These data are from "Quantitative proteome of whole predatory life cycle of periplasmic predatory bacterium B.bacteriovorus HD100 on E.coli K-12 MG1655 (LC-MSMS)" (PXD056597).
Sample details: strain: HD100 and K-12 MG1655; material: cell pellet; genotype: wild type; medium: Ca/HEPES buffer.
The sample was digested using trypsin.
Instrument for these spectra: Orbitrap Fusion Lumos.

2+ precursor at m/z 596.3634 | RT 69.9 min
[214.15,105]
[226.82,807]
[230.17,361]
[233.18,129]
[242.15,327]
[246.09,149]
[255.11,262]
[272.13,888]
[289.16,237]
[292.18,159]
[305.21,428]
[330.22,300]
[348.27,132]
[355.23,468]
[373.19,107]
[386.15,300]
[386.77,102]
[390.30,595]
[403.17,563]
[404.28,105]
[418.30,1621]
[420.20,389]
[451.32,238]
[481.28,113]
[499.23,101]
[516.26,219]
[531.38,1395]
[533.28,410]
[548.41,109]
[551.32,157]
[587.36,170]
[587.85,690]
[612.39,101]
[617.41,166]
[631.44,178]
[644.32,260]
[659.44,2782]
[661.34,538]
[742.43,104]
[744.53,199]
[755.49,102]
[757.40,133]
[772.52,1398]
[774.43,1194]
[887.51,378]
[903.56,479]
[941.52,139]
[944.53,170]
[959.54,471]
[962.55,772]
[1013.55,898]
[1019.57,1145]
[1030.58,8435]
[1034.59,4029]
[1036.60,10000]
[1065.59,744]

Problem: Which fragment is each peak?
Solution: 289.16 = y2 +NR | 420.20 = y3 +M | 533.28 = y4 +I | 661.34 = y5 +Q | 774.43 = y6 +I | 418.30 = b1 +(tmtpro)-L | 531.38 = b2 +I | 659.44 = b3 +Q | 772.52 = b4 +I | 903.56 = b5 +M | 272.13 = y2-NH3 | 403.17 = y3-NH3 | 516.26 = y4-NH3 | 644.32 = y5-NH3 | 757.40 = y6-NH3 | 755.49 = b4-NH3 | 390.30 = a1 | 631.44 = a3 | 744.53 = a4 | 587.36 = precursor-H2O^2 | 587.85 = precursor-NH3^2 | 355.23 = internal IQI | 373.19 = internal QIM | 305.21 = cleaved tag

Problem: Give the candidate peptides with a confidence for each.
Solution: (tmtpro)-LIQIMNR 95%